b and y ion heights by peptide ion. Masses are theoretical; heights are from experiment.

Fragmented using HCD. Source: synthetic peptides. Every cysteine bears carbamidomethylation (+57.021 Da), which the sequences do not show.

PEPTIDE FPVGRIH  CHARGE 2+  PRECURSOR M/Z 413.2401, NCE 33
(581.352, 999) = y5
(482.283, 849) = y4
(339.706, 739) = y6²⁺
(156.077, 609) = y1
(678.405, 370) = y6
(245.128, 100) = b2
(269.161, 40) = y2
(291.180, 40) = y5²⁺
(557.319, 30) = b5
(425.262, 20) = y3

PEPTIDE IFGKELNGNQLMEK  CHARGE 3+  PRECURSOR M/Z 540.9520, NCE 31
(754.382, 999) = y13²⁺
(680.848, 919) = y12²⁺
(933.446, 230) = y8
(147.113, 210) = y1
(407.196, 210) = y3
(819.403, 210) = y7
(520.280, 190) = y4
(261.160, 180) = b2
(276.155, 170) = y2
(1046.530, 170) = y9
(1175.573, 150) = y10
(652.337, 140) = y11²⁺
(575.319, 110) = b5
(648.339, 100) = y5
(762.381, 80) = y6
(551.288, 50) = b10²⁺
(673.350, 50) = b12²⁺
(737.872, 30) = b13²⁺
(1101.569, 30) = b10
(487.259, 20) = b9²⁺
(859.467, 20) = b8
(446.276, 10) = b4
(973.510, 10) = b9

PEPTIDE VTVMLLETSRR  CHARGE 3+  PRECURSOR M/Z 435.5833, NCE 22
(552.813, 999) = y9²⁺
(603.337, 629) = y10²⁺
(503.279, 310) = y8²⁺
(201.123, 140) = b2
(437.759, 80) = y7²⁺
(381.217, 20) = y6²⁺

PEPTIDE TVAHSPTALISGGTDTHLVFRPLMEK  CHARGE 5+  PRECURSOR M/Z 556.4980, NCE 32
(596.642, 999) = y16³⁺
(765.389, 979) = b8
(894.459, 897) = y16²⁺
(878.473, 877) = b9
(822.432, 632) = y14²⁺
(147.113, 510) = y1
(567.631, 510) = y15³⁺
(496.251, 469) = b5
(548.624, 469) = y14³⁺
(743.398, 428) = y12²⁺
(850.943, 408) = y15²⁺
(201.123, 367) = b2
(685.884, 367) = y11²⁺
(1019.571, 265) = y8
(721.383, 245) = b21³⁺
(568.309, 224) = b12²⁺
(635.360, 224) = y10²⁺
(920.502, 224) = y7
(566.831, 204) = y9²⁺
(617.333, 204) = y5
(383.198, 184) = b8²⁺
(694.352, 184) = b7
(793.922, 184) = y13²⁺
(1132.655, 163) = y9
(439.740, 143) = b9²⁺
(409.219, 122) = b4
(495.934, 122) = y12³⁺
(297.156, 102) = b6²⁺
(529.617, 102) = y13³⁺

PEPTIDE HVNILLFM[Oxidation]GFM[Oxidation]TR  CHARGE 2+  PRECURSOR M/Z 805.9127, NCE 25
(237.135, 999) = b2
(1374.691, 659) = y11
(1034.480, 420) = y8
(921.396, 400) = y7
(464.262, 380) = b4
(577.346, 350) = b5
(690.430, 320) = b6
(1147.564, 270) = y9
(175.119, 180) = y1
(627.292, 160) = y5
(837.498, 130) = b7
(351.178, 110) = b3
(1260.648, 50) = y10
(1473.759, 50) = y12

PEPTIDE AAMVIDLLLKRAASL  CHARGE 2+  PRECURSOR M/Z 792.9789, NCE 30
(274.122, 999) = b3
(1099.683, 859) = y10
(373.190, 769) = b4
(1212.767, 739) = y11
(758.488, 529) = y7
(871.572, 450) = y8
(645.404, 430) = y6
(721.942, 410) = y13²⁺
(984.656, 370) = y9
(517.309, 350) = y5
(656.422, 330) = y12²⁺
(606.887, 310) = y11²⁺
(601.301, 240) = b6
(714.385, 190) = b7
(486.274, 140) = b5
(757.460, 140) = y14²⁺
(492.832, 130) = y9²⁺
(612.878, 130) = b11²⁺
(1311.836, 130) = y12
(550.345, 120) = y10²⁺
(683.916, 120) = b13²⁺
(827.470, 110) = b8
(727.432, 90) = b14²⁺
(648.397, 80) = b12²⁺
(143.081, 70) = b2
(132.102, 60) = y1
(219.134, 60) = y2
(940.554, 40) = b9
(1442.876, 30) = y13

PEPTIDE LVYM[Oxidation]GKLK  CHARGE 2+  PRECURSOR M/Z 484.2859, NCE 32
(755.412, 999) = y6
(213.160, 410) = b2
(378.210, 410) = y6²⁺
(445.313, 250) = y4
(592.349, 230) = y5
(854.480, 160) = y7
(427.744, 150) = y7²⁺
(147.113, 130) = y1
(260.197, 60) = y2
(376.223, 40) = b3
(388.292, 40) = y3
(708.375, 30) = b6
(821.459, 20) = b7
(523.258, 10) = b4

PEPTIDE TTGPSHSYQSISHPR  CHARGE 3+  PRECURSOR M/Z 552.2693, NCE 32
(726.853, 999) = y13²⁺
(496.263, 509) = y4
(696.379, 370) = y6
(203.103, 230) = b2
(777.376, 210) = y14²⁺
(272.172, 200) = y2
(606.299, 170) = y10²⁺
(698.342, 170) = y12²⁺
(1074.533, 160) = y9
(609.347, 130) = y5
(824.437, 110) = y7
(409.231, 100) = y3
(987.501, 100) = y8
(649.815, 60) = y11²⁺
(1046.454, 60) = b10
(248.635, 50) = y4²⁺
(831.363, 30) = b8
(305.177, 20) = y5²⁺
(348.693, 20) = y6²⁺
(1159.538, 20) = b11
(1211.592, 20) = y10
(1298.624, 20) = y11

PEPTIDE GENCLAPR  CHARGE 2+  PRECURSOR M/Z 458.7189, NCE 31
(343.209, 999) = y3
(456.293, 819) = y4
(272.172, 799) = y2
(730.366, 579) = y6
(616.324, 490) = y5
(187.071, 320) = b2
(175.119, 190) = y1
(301.114, 100) = b3
(308.665, 100) = y5²⁺
(365.687, 60) = y6²⁺
(461.145, 60) = b4